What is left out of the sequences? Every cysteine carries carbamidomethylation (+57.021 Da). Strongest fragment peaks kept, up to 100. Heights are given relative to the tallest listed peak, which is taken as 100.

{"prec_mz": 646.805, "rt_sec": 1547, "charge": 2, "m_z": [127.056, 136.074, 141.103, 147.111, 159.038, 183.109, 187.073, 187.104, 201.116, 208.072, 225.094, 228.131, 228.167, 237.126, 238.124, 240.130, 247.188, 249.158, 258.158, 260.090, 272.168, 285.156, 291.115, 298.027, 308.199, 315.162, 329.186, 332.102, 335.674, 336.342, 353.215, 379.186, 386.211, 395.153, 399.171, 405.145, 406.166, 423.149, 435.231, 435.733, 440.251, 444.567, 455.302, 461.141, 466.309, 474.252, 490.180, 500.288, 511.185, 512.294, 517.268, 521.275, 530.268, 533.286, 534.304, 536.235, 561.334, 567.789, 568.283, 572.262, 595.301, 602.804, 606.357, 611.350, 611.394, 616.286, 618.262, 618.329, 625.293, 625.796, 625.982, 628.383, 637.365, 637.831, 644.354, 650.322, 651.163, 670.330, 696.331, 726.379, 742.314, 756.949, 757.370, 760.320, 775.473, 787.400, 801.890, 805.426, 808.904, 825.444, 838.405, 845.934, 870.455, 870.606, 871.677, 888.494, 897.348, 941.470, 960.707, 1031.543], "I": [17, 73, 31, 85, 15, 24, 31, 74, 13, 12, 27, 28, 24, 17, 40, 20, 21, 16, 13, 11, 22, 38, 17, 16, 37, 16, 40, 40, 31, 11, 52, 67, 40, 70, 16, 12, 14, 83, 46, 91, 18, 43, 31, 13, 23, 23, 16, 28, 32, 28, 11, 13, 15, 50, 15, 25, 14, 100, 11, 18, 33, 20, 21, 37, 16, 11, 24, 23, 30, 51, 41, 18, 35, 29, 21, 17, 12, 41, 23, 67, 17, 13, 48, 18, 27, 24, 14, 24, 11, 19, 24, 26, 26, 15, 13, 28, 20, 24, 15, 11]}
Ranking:
1. (+43.01)-DTYLSHFNPR (prob. 0.85)
2. something unlisted (prob. 0.15)
PTMs: carbamylation on the N-terminus
Intensity explained: 30%
Source protein: Nicotinamide N-methyltransferase (NNMT, P40261)
Peak assignments:
y9++: 567.789
y7++: 435.733
b3: 423.149
imm Y: 136.074
a3: 395.153
y6++: 379.186
y4: 533.286
y6: 757.370
y5: 670.330
y3: 386.211
y5++: 335.674
y7: 870.455
b4: 536.235
y2: 272.168
b6: 760.320
b6-H2O: 742.314
b1: 159.038
b3-H2O: 405.145
y8++: 517.268
b2: 260.090

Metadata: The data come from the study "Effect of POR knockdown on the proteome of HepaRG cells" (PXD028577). Sample species: Homo sapiens. Proteins were subjected to digestion with trypsin. The data come from 6550 iFunnel Q-TOF LC/MS.